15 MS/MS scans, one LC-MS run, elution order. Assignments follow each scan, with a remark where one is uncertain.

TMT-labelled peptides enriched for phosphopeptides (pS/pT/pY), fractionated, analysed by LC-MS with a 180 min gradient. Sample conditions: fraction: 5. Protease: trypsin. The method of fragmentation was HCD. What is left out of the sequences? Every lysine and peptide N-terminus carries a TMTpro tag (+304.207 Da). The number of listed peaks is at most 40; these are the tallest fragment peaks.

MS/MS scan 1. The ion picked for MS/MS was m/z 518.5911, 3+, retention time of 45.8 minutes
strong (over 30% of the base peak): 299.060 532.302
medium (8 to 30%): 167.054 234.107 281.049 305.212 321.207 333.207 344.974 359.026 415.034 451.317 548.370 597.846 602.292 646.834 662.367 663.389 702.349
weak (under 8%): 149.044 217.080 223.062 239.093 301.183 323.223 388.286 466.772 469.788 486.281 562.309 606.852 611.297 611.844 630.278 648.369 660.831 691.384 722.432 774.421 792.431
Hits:
  SGT(ph)PPRPGSVTN | tentative
  S(ph)GTPPRPGSVTN | speculative
Same sequence; the site is what is uncertain.
Matched peaks for the leading candidate: 234.107 (y2); 630.278 (b3); 611.297 (b9 2+); 660.831 (b10 2+); 217.080 (y2-NH3); 532.302 (b3-H3PO4); 562.309 (b9-H3PO4 2+); 611.844 (b10-H3PO4 2+); 662.367 (b11-H3PO4 2+); 702.349 (b11-H2O 2+); 602.292 (a3); 305.212 (tag ion)

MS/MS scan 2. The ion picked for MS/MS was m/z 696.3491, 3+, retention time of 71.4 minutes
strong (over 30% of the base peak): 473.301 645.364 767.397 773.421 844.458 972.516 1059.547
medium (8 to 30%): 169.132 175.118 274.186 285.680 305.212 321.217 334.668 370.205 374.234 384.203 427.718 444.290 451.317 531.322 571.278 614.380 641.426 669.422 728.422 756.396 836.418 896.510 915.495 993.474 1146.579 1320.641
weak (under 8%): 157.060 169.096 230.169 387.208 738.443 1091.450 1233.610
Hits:
  S(ph)VPVSSSSGAAQNSGIVR | firm
Modifications: phosphorylation on S1; Precursor mass error: -6.0 ppm; Residues whose order the peaks leave open: S1-V2, P3-V4, G15-I16
Matched peaks: 175.118 (y1); 274.186 (y2); 444.290 (y4); 531.322 (y5); 645.364 (y6); 773.421 (y7); 844.458 (y8); 915.495 (y9); 972.516 (y10); 1059.547 (y11); 1146.579 (y12); 1233.610 (y13); 1320.641 (y14); 571.278 (b2); 767.397 (b4); 756.396 (y7-NH3); 473.301 (b2-H3PO4); 669.422 (b4-H3PO4); 836.418 (b5-H2O); 305.212 (tag ion)

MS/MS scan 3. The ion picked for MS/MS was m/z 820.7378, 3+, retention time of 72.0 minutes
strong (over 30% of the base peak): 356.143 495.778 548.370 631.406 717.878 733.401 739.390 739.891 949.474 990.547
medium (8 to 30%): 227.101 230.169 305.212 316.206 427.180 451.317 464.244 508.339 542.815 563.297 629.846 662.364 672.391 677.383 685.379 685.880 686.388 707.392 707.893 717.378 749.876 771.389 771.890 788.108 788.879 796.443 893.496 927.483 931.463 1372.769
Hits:
  EEVASEPEEAASPTT(ph)PK | firm
Modifications: phosphorylation on T15; Precursor mass error: -2.0 ppm; Residues whose order the peaks leave open: E1-E2, S5-E6, P7-S12, P13-T15
Matched peaks: 451.317 (y1); 548.370 (y2); 927.483 (y5); 464.244 (y5 2+); 563.297 (b2); 662.364 (b3); 733.401 (b4); 949.474 (b6); 631.406 (y3-H3PO4); 316.206 (y3-H3PO4 2+); 931.463 (b6-H2O); 227.101 (internal-EP); 356.143 (internal-EPE); 427.180 (internal-PEEA); 305.212 (tag ion)

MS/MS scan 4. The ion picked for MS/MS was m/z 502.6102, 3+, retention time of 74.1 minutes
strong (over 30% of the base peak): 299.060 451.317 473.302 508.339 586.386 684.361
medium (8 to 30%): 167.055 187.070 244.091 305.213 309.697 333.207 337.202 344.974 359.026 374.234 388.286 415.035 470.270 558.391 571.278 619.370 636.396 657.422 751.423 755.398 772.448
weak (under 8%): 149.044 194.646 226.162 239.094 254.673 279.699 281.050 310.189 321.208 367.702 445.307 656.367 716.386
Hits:
  S(ph)VLADQGK | firm
Modifications: phosphorylation on S1; Precursor mass error: -4.0 ppm; Residues whose order the peaks leave open: S1-V2
Matched peaks: 451.317 (y1); 226.162 (y1 2+); 508.339 (y2); 254.673 (y2 2+); 636.396 (y3); 751.423 (y4); 571.278 (b2); 684.361 (b3); 755.398 (b4); 619.370 (y3-NH3); 310.189 (y3-NH3 2+); 367.702 (y4-NH3 2+); 473.302 (b2-H3PO4); 586.386 (b3-H3PO4); 657.422 (b4-H3PO4); 772.448 (b5-H3PO4); 656.367 (a3); 187.070 (internal-AD); 244.091 (internal-DQ); 305.213 (tag ion)

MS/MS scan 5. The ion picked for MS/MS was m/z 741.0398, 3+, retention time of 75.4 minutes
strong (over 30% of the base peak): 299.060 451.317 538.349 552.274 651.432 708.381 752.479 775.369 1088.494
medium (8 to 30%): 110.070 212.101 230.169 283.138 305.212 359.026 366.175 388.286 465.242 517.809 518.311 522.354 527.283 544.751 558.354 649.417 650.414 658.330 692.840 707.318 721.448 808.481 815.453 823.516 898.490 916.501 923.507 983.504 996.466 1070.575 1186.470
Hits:
  AS(ph)LQETHFDSAQAK | good
Modifications: phosphorylation on S2; Precursor mass error: -4.4 ppm; Residues whose order the peaks leave open: A1-H7
Matched peaks: 451.317 (y1); 522.354 (y2); 650.414 (y3); 721.448 (y4); 808.481 (y5); 923.507 (y6); 1070.575 (y7); 707.318 (b9 2+); 558.354 (b3-H3PO4); 815.453 (b5-H3PO4); 916.501 (b6-H3PO4); 996.466 (b6-H2O); 527.283 (b7-H3PO4 2+); 658.330 (b9-H3PO4 2+); 708.381 (p-H3PO4 3+); 110.070 (immonium H); 305.212 (tag ion)

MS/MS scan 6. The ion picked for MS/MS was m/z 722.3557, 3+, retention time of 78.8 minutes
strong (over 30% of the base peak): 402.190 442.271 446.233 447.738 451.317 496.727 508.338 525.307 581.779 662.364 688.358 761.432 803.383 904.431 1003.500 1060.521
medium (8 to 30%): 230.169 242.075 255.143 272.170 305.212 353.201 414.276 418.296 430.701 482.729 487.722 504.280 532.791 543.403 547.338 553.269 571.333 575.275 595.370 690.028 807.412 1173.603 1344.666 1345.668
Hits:
  HT(ph)PTGNLGVTDLESSPR | good
  HTPT(ph)GNLGVTDLESSPR | speculative
Same sequence; the site is what is uncertain.
Modifications: phosphorylation on T2; Precursor mass error: -1.5 ppm; Residues whose order the peaks leave open: T2-T4, G5-N6, P16-R17
Matched peaks for the leading candidate: 272.170 (y2); 446.233 (y4); 575.275 (y5); 688.358 (y6); 803.383 (y7); 904.431 (y8); 1003.500 (y9); 1060.521 (y10); 1173.603 (y11); 1344.666 (y13); 442.271 (b1); 496.727 (b6 2+); 553.269 (b7 2+); 581.779 (b8 2+); 255.143 (y2-NH3); 525.307 (b2-H3PO4); 402.190 (b4-H2O 2+); 430.701 (b5-H2O 2+); 447.738 (b6-H3PO4 2+); 487.722 (b6-H2O 2+); 504.280 (b7-H3PO4 2+); 532.791 (b8-H3PO4 2+); 414.276 (a1); 305.212 (tag ion); 1345.668 (y13 isotope)

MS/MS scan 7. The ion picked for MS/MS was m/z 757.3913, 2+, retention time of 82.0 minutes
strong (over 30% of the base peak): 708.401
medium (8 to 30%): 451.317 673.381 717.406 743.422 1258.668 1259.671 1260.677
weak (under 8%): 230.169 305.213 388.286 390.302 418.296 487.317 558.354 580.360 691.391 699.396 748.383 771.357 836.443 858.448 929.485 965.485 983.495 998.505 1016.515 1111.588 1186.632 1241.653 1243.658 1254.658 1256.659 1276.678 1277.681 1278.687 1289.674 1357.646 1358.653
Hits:
  LS(ph)ADYEK | firm
Modifications: phosphorylation on S2; Precursor mass error: -2.8 ppm; Residues whose order the peaks leave open: none
Matched peaks: 451.317 (y1); 580.360 (y2); 743.422 (y3); 858.448 (y4); 929.485 (y5); 418.296 (b1); 771.357 (b4); 998.505 (y6-H3PO4); 487.317 (b2-H3PO4); 558.354 (b3-H3PO4); 673.381 (b4-H3PO4); 836.443 (b5-H3PO4); 965.485 (b6-H3PO4); 390.302 (a1); 708.401 (p-H3PO4 2+); 748.383 (p-H2O 2+); 305.213 (tag ion)

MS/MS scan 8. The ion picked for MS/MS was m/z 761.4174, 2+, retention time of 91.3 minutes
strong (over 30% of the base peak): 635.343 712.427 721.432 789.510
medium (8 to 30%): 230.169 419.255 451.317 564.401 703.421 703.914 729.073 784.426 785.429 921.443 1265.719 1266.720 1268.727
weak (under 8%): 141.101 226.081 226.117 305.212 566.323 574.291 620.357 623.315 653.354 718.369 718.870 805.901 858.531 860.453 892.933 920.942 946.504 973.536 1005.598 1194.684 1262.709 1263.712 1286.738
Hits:
  NFS(ph)PQIK | firm
Modifications: phosphorylation on S3; Precursor mass error: -3.1 ppm; Residues whose order the peaks leave open: P4-Q5
Matched peaks: 451.317 (y1); 564.401 (y2); 789.510 (y4); 419.255 (b1); 566.323 (b2); 858.531 (y5-H3PO4); 1005.598 (y6-H3PO4); 635.343 (b3-H3PO4); 860.453 (b5-H3PO4); 973.536 (b6-H3PO4); 712.427 (p-H3PO4 2+); 226.117 (internal-PQ); 305.212 (tag ion)

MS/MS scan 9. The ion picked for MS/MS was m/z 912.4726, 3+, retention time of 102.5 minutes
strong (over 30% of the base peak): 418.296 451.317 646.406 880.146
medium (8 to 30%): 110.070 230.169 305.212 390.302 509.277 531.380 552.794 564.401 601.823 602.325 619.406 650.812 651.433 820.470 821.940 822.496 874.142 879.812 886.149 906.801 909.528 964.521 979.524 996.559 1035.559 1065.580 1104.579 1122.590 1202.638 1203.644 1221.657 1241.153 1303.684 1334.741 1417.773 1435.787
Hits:
  LIDSSGSASVLTHS(ph)SSGNSLK | good
Modifications: phosphorylation on S14; Precursor mass error: -2.8 ppm; Residues whose order the peaks leave open: G6-S7, H13-S14, G17-N18
Matched peaks: 451.317 (y1); 564.401 (y2); 651.433 (y3); 822.496 (y5); 909.528 (y6); 996.559 (y7); 650.812 (y9 2+); 418.296 (b1); 531.380 (b2); 646.406 (b3); 820.470 (b5); 964.521 (b7); 1035.559 (b8); 1122.590 (b9); 1221.657 (b10); 1334.741 (b11); 1435.787 (b12); 979.524 (y7-NH3); 1065.580 (y8-H3PO4); 1202.638 (y9-H3PO4); 601.823 (y9-H3PO4 2+); 1303.684 (y10-H3PO4); 1104.579 (b9-H2O); 1203.644 (b10-H2O); 1417.773 (b12-H2O); 390.302 (a1); 879.812 (p-H3PO4 3+); 906.801 (p-NH3 3+); 110.070 (immonium H); 305.212 (tag ion); 602.325 (y9-H3PO4 2+ isotope)

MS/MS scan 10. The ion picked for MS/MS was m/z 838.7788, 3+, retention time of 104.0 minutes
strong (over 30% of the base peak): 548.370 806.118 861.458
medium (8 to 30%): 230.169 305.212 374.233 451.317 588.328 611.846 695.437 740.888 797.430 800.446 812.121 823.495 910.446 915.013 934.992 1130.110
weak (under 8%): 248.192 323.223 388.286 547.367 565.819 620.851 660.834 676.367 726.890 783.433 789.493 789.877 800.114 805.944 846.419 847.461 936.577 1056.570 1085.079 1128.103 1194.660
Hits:
  S(ph)VDKSDEELQFPK | firm
Modifications: phosphorylation on S1; Precursor mass error: -3.6 ppm; Residues whose order the peaks leave open: S1-D3, K4-D6
Matched peaks: 451.317 (y1); 548.370 (y2); 695.437 (y3); 823.495 (y4); 936.577 (y5); 1194.660 (y7); 915.013 (y10 2+); 660.834 (b6 2+); 789.877 (b8 2+); 846.419 (b9 2+); 910.446 (b10 2+); 588.328 (b3-H3PO4); 611.846 (b6-H3PO4 2+); 676.367 (b7-H3PO4 2+); 740.888 (b8-H3PO4 2+); 797.430 (b9-H3PO4 2+); 861.458 (b10-H3PO4 2+); 934.992 (b11-H3PO4 2+); 806.118 (p-H3PO4 3+); 305.212 (tag ion)

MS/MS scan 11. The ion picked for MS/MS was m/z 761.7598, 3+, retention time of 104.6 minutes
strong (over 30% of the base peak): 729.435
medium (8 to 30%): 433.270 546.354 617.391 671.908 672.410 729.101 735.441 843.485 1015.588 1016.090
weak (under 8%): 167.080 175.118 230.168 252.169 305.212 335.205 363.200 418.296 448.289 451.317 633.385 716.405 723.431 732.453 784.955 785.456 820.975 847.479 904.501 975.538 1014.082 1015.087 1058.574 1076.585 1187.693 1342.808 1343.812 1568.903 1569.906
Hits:
  QIAPEPPKPYS(ph)LVR | fair
Matched peaks: 175.118 (y1); 433.270 (b1); 546.354 (b2); 617.391 (b3); 843.485 (b5); 735.441 (b8 2+); 716.405 (y6-H3PO4); 1342.808 (y9-H3PO4); 671.908 (y9-H3PO4 2+); 1568.903 (y11-H3PO4); 784.955 (y11-H3PO4 2+); 729.101 (p-H3PO4 3+); 305.212 (tag ion); 672.410 (y9-H3PO4 2+ isotope); 785.456 (y11-H3PO4 2+ isotope); 1343.812 (y9-H3PO4 isotope); 1569.906 (y11-H3PO4 isotope)

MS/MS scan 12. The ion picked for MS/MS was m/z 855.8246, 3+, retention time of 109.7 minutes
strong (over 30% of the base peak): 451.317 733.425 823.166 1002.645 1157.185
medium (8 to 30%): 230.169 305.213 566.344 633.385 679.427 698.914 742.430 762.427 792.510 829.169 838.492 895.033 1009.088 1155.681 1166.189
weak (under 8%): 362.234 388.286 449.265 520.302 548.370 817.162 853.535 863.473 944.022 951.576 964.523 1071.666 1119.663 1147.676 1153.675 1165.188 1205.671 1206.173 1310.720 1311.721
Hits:
  GSALETTKS(ph)PLIIDK | firm
Modifications: phosphorylation on S9; Precursor mass error: -5.0 ppm; Residues whose order the peaks leave open: P10-L11
Matched peaks: 451.317 (y1); 566.344 (y2); 679.427 (y3); 792.510 (y4); 1002.645 (y6); 362.234 (b1); 449.265 (b2); 520.302 (b3); 633.385 (b4); 762.427 (b5); 863.473 (b6); 964.523 (b7); 698.914 (b8 2+); 944.022 (b12 2+); 1071.666 (y7-H3PO4); 853.535 (y10-H3PO4 2+); 733.425 (b9-H3PO4 2+); 838.492 (b11-H3PO4 2+); 895.033 (b12-H3PO4 2+); 951.576 (b13-H3PO4 2+); 1009.088 (b14-H3PO4 2+); 823.166 (p-H3PO4 3+); 305.213 (tag ion)

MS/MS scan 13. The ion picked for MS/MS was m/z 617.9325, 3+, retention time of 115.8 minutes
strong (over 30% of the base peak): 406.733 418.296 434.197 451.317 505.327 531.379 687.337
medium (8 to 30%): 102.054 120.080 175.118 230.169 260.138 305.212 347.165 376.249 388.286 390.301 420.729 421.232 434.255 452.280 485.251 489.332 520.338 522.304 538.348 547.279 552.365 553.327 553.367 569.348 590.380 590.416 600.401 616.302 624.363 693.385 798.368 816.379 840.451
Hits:
  FTAS(ph)FEAS(ph)LSGDR | firm
Modifications: phosphorylation on S4 and phosphorylation on S8; Precursor mass error: -3.1 ppm; Residues whose order the peaks leave open: S4-S8, G11-D12
Matched peaks: 175.118 (y1); 347.165 (y3); 434.197 (y4); 547.279 (y5); 452.280 (b1); 553.327 (b2); 624.363 (b3); 616.302 (y6-H3PO4); 687.337 (y7-H3PO4); 816.379 (y8-H3PO4); 693.385 (b4-H3PO4); 840.451 (b5-H3PO4); 102.054 (immonium E); 120.080 (immonium F); 305.212 (tag ion)

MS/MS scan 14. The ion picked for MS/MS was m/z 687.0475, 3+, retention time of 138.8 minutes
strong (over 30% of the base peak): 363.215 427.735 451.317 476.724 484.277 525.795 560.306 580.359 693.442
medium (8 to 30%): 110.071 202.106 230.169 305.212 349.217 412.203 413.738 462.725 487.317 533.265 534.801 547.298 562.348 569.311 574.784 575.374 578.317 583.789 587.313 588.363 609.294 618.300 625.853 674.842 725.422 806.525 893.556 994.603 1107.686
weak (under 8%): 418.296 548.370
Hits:
  LS(ph)THELTSLLEK | fair
  LST(ph)HELTSLLEK | speculative
Same sequence; the site is what is uncertain.
Matched peaks for the leading candidate: 451.317 (y1); 580.359 (y2); 693.442 (y3); 806.525 (y4); 893.556 (y5); 994.603 (y6); 1107.686 (y7); 418.296 (b1); 412.203 (b4 2+); 476.724 (b5 2+); 533.265 (b6 2+); 583.789 (b7 2+); 562.348 (y2-H2O); 487.317 (b2-H3PO4); 588.363 (b3-H3PO4); 725.422 (b4-H3PO4); 363.215 (b4-H3PO4 2+); 427.735 (b5-H3PO4 2+); 484.277 (b6-H3PO4 2+); 534.801 (b7-H3PO4 2+); 574.784 (b7-H2O 2+); 578.317 (b8-H3PO4 2+); 618.300 (b8-H2O 2+); 674.842 (b9-H2O 2+); 110.071 (immonium H); 305.212 (tag ion)

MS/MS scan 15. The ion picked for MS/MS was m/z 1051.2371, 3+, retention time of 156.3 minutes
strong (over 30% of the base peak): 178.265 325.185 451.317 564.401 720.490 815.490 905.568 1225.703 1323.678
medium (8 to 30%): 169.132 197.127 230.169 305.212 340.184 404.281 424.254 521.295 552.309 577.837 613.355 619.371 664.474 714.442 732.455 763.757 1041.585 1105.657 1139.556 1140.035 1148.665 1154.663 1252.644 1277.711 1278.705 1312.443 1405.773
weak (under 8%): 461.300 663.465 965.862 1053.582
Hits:
  VGASLT(ph)PELAPVQVGAEGWGQGVIK | firm
Modifications: phosphorylation on T6; Precursor mass error: -2.6 ppm; Residues whose order the peaks leave open: A3-S4, T6-E8, P11-V14, G15-A16, G18-W19, G20-Q21
Matched peaks: 451.317 (y1); 564.401 (y2); 663.465 (y3); 720.490 (y4); 905.568 (y6); 1148.665 (y8); 1277.711 (y9); 1405.773 (y11); 404.281 (b1); 461.300 (b2); 619.371 (b4); 732.455 (b5); 1139.556 (b8); 1252.644 (b9); 1323.678 (b10); 714.442 (b5-H2O); 815.490 (b6-H3PO4); 1041.585 (b8-H3PO4); 1154.663 (b9-H3PO4); 1225.703 (b10-H3PO4); 169.132 (internal-PV-CO); 197.127 (internal-PV); 325.185 (internal-PVQ); 340.184 (internal-PEL); 424.254 (internal-PVQV); 552.309 (internal-PVQVGA); 305.212 (tag ion); 1278.705 (y9 isotope)